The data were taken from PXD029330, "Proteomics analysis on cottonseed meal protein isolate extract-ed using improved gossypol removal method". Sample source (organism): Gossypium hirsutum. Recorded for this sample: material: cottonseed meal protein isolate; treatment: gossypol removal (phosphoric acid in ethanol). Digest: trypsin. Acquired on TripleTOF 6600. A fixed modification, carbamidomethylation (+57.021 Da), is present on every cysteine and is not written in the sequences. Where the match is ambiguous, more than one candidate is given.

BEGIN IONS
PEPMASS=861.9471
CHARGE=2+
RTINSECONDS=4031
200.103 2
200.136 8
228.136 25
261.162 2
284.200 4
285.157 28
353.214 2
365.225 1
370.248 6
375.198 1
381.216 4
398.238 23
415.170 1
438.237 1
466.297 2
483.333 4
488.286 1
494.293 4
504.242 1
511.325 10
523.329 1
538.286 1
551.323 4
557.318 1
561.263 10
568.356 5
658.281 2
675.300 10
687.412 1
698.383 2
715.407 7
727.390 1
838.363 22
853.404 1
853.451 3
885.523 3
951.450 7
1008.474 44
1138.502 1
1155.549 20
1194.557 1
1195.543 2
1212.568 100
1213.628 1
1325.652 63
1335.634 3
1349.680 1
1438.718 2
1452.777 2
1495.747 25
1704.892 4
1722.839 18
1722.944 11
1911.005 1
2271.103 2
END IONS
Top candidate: NLGLLGFGLYNGQDNK
Confidence: near certain, 99%
Alternatives: -
Modified residues: none
Explained intensity: 86%
Bonds covered: 11 of 15
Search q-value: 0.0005
Precursor neutral mass: 1721.880 Da
Matched peaks:
| m/z | ion |
|---|---|
| 504.24 | y4 |
| 561.26 | y5 |
| 675.30 | y6 |
| 838.36 | y7 |
| 951.45 | y8 |
| 1008.47 | y9 |
| 1155.55 | y10 |
| 1212.57 | y11 |
| 1325.65 | y12 |
| 1438.72 | y13 |
| 1495.75 | y14 |
| 228.14 | b2 |
| 285.16 | b3 |
| 398.24 | b4 |
| 511.33 | b5 |
| 568.36 | b6 |
| 715.41 | b7 |
| 885.52 | b9 |
| 658.28 | y6-NH3 |
| 1138.50 | y10-NH3 |
| 1194.56 | y11-H2O |
| 1195.54 | y11-NH3 |
| 381.22 | b4-NH3 |
| 494.29 | b5-NH3 |
| 551.32 | b6-NH3 |
| 698.38 | b7-NH3 |
| 200.14 | a2 |
| 370.25 | a4 |
| 483.33 | a5 |